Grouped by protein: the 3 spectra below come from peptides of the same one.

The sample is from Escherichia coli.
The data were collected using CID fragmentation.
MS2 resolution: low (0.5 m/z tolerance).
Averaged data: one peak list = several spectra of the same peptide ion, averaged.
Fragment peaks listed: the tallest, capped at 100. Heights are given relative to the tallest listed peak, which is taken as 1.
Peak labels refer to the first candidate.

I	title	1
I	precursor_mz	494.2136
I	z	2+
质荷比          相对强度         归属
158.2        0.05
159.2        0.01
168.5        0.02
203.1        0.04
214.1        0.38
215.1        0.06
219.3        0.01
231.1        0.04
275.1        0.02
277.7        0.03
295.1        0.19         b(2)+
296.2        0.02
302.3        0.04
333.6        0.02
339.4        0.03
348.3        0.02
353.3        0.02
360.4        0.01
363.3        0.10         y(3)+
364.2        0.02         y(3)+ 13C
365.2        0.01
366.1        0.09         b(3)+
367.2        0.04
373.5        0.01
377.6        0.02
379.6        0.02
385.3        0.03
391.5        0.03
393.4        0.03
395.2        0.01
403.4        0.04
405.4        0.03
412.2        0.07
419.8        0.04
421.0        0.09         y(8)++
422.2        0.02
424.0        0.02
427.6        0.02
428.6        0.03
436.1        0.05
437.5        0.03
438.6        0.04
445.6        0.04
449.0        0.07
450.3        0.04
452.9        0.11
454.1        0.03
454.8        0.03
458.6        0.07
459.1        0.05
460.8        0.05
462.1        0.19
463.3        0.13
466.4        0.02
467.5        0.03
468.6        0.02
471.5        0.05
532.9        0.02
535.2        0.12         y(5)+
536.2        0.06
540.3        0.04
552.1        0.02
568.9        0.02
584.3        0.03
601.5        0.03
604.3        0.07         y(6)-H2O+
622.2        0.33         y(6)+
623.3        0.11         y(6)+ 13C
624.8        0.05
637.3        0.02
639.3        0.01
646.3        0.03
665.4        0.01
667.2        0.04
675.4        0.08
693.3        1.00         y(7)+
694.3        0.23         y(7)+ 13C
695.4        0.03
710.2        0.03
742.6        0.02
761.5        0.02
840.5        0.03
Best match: FM[+15.9949]ASGDTSR
Reliability: secure, 98%
Lower-ranked matches: -

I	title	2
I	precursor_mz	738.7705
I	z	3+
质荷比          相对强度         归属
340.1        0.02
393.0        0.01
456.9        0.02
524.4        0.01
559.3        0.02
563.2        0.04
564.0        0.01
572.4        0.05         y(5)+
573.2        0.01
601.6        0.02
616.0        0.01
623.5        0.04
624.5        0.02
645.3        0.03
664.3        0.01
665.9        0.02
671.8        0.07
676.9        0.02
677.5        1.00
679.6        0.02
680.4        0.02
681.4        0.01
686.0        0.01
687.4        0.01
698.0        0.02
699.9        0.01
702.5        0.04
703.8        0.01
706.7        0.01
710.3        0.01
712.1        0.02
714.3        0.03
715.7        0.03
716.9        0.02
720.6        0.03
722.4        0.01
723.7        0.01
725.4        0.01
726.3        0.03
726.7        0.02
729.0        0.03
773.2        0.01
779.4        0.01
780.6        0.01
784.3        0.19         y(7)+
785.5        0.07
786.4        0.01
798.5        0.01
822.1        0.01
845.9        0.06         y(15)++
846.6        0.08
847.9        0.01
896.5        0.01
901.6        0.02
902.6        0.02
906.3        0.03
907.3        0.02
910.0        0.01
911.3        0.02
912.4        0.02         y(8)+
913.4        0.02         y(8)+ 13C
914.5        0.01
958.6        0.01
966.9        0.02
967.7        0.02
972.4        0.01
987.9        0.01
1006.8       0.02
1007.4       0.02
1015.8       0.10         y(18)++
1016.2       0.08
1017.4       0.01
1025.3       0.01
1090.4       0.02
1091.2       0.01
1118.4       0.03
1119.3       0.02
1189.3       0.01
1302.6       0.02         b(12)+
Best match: ALPNQPIKLDVIKPDGQVLR
Reliability: secure, 99%
Lower-ranked matches: -

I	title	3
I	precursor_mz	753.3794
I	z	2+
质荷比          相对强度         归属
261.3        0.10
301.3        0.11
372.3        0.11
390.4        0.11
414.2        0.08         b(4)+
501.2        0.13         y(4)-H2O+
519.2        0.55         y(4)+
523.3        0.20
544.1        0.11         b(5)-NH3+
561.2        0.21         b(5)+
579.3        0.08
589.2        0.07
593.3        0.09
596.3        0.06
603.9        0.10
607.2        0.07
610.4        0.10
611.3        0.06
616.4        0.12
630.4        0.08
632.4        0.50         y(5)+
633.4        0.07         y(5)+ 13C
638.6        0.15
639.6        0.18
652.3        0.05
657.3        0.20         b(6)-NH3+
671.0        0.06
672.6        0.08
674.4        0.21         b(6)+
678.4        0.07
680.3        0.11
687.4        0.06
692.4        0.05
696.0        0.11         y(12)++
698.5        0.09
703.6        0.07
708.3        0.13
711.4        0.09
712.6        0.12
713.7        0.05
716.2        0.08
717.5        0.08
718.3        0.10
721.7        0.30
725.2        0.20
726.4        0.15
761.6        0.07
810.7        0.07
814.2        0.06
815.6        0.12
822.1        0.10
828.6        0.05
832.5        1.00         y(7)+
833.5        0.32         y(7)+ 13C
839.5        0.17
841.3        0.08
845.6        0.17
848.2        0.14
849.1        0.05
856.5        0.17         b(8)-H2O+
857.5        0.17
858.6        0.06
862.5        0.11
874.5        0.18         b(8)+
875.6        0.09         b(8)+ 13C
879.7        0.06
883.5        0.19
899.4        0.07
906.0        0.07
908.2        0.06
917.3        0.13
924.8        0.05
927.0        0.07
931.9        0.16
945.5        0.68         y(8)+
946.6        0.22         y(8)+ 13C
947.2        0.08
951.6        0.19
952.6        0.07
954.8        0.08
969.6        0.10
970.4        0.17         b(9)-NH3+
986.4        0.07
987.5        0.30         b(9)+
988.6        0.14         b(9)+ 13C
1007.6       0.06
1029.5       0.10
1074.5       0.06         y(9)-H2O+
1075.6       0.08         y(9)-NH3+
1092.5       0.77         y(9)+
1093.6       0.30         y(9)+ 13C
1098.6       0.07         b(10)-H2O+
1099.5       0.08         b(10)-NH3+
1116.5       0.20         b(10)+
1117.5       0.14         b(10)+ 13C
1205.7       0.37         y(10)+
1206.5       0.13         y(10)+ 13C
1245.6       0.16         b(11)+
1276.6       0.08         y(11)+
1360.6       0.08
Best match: DNALM[+15.9949]LSLLEENK
Reliability: secure, 99%
Lower-ranked matches: -

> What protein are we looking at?
Alpha-2-macroglobulin (yfhM, P76578).